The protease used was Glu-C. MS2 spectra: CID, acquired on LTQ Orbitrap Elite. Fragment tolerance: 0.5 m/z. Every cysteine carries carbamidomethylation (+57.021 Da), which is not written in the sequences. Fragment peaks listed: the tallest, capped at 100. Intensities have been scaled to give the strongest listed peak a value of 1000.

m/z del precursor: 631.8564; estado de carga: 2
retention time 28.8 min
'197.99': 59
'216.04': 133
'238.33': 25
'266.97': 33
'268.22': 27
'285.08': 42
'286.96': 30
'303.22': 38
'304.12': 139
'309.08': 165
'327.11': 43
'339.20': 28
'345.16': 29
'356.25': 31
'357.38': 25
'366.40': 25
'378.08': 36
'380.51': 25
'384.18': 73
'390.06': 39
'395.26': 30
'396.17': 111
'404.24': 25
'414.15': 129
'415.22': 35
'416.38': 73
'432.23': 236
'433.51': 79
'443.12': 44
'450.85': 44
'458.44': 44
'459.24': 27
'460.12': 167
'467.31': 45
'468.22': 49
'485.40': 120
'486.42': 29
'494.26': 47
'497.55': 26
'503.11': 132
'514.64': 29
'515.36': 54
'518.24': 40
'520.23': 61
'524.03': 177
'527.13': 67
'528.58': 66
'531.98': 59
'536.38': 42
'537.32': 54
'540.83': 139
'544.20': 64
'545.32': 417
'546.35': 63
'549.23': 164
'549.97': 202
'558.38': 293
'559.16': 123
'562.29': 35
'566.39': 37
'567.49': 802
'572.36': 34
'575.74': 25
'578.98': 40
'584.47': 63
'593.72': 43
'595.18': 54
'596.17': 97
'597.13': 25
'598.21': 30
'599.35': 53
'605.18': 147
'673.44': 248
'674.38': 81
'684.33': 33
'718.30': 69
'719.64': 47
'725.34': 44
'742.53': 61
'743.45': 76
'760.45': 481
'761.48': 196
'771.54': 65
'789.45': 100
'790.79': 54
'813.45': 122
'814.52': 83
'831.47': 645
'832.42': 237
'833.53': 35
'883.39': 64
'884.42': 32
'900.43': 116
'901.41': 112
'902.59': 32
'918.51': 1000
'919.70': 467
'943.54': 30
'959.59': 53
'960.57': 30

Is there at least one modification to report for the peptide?
Yes, this peptide has acetylation on the N-terminus.

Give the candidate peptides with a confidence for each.
[Acetyl]-SSKSASKLKRE - 99%

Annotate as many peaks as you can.
* 304.12 = y2
* 545.32 = y4
* 673.44 = y5
* 760.45 = y6
* 831.47 = y7
* 918.51 = y8
* 524.03 = y9++
* 567.49 = y10++
* 345.16 = b3
* 503.11 = b5
* 718.30 = b7
* 959.59 = b9
* 742.53 = y6-H2O
* 743.45 = y6-NH3
* 327.11 = b3-H2O
* 414.15 = b4-H2O
* 404.24 = a4
* 432.23 = b4 or y3
* 558.38 = b10++ or y10-H2O++
* 813.45 = b8-H2O or y7-H2O
* 546.35 = y4 M+1
* 674.38 = y5 M+1
* 761.48 = y6 M+1
* 832.42 = y7 M+1
* 919.70 = y8 M+1
* 960.57 = b9 M+1

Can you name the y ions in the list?
y2, y4, y5, y6, y7, y8, y9 and y10.

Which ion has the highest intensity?
Ion: y8. m/z: 918.51. Corresponds to the last 8 residues (SASKLKRE), charge 1+.